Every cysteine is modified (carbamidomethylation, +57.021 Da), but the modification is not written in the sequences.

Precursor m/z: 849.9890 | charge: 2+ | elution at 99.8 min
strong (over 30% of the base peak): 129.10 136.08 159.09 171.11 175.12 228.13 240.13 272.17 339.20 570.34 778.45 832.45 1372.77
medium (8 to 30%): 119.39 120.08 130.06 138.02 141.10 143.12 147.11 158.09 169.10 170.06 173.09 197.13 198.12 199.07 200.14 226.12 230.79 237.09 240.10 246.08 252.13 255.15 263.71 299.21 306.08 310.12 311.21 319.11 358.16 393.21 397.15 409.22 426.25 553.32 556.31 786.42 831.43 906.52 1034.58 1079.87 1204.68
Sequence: VAGVPAAVQQPALAPGPR, probability 99%
Mods: none
Molecular formula: C76H127N23O21
Calculated monoisotopic mass: 1697.9577 Da
Share of listed intensity explained: 60%
Backbone bonds with an ion: 10 of 17
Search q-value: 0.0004
From protein: Uncharacterized protein (CHLRE_17g727550v5, A0A2K3CQR7)
Measured neutral mass: 1697.963 Da
Stretches of unproven order: V1-A2, P5-A6, A7-V8, P11-A14, P15-G16
Assignments:
  175.12 y1
  272.17 y2
  426.25 y4
  778.45 y8
  906.52 y9
  1034.58 y10
  1204.68 y12
  1372.77 y14
  171.11 b2
  228.13 b3
  158.09 y1-NH3
  255.15 y2-NH3
  409.22 y4-NH3
  143.12 a2
  200.14 a3
  141.10 internal-PA-CO
  169.10 internal-PA
  197.13 internal-VP
  198.12 internal-QP-CO
  226.12 internal-QP
  240.13 internal-PAA
  252.13 internal-PGP
  339.20 internal-VPAA

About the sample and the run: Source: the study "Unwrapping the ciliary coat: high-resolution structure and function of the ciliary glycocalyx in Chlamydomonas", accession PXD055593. The sample was taken from Chlamydomonas reinhardtii. Sample details: strain: M32; genotype: wild type; material: isolated cilia. The proteins had been digested by trypsin. Peptides were fragmented with HCD and the spectra were recorded on Q Exactive HF.